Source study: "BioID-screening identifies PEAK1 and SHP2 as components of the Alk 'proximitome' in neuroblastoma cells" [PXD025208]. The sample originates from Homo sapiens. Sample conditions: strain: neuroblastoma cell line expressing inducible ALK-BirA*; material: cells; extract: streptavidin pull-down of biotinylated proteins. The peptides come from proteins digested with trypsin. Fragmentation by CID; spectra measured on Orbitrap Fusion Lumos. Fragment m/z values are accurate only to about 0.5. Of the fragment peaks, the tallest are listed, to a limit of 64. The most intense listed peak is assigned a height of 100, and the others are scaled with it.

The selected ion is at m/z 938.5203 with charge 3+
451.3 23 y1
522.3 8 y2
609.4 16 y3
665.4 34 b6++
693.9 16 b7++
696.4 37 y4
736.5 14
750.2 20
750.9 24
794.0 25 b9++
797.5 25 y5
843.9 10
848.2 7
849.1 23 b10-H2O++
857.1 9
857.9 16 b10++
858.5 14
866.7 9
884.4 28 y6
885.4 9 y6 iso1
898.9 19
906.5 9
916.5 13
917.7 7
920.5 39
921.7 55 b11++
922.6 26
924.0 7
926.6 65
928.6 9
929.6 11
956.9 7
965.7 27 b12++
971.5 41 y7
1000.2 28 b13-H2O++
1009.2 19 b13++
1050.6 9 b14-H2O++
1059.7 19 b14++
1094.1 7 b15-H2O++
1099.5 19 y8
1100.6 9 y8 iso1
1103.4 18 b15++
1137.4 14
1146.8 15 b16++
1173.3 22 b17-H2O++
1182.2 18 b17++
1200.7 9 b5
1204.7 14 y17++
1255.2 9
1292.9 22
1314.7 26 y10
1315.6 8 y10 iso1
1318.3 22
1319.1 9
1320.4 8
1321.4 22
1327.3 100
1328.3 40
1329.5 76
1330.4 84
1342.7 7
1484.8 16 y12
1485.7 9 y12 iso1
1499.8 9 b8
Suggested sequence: [TMTpro]-TTNK[TMTpro]FEGLSQQSSTSSAK[TMTpro] (very strong, 99%)
Elemental formula: C102[13C]21H204N26[15N]6O41; Calculated mass: 2812.5388 Da; Bond coverage: 14 of 17; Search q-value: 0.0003